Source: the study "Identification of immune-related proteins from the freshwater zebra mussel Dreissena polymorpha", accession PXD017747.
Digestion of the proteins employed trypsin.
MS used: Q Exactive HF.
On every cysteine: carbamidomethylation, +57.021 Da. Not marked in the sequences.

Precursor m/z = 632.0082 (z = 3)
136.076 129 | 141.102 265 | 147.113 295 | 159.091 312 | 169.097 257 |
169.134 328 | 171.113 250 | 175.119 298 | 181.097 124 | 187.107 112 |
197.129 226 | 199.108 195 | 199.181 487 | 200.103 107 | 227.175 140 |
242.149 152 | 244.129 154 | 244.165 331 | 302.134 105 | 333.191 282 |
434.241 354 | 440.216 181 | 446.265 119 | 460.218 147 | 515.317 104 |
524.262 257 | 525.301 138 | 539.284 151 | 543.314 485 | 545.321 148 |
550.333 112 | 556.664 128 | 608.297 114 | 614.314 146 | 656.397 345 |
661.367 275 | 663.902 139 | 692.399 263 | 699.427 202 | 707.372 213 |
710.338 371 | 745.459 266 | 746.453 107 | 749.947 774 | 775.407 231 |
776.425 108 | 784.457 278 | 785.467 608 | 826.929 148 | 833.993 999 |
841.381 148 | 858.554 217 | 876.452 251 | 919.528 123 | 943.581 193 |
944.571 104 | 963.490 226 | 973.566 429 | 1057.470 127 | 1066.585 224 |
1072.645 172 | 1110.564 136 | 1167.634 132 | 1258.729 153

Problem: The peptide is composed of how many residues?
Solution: Residues: 17.

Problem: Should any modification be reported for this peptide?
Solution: No, there is none to report.

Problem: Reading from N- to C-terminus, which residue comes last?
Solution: K = lysine.

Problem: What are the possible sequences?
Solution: KDSVLLQFSTNGGITWK
Conf.: 99%

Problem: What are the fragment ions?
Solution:
y1 +K	147.113
y2 +W	333.191
y3 +T	434.241
y6 +GGI	661.367
y7 +N	775.407
y8 +T	876.452
y9 +S	963.490
y10 +F	1110.564
b2 +KD	244.129
b5 +SVL	543.314
b6 +L	656.397
b7 +Q	784.457
b5-H2O	525.301
a5	515.317
internal-DSV	302.134
immonium W	159.091
Probable co-eluting peptide: VPVQDVSVVDLTVRLEK (3+), giving b2 197.129, b5 539.284, y6 745.459, y8 973.566, y11 1258.729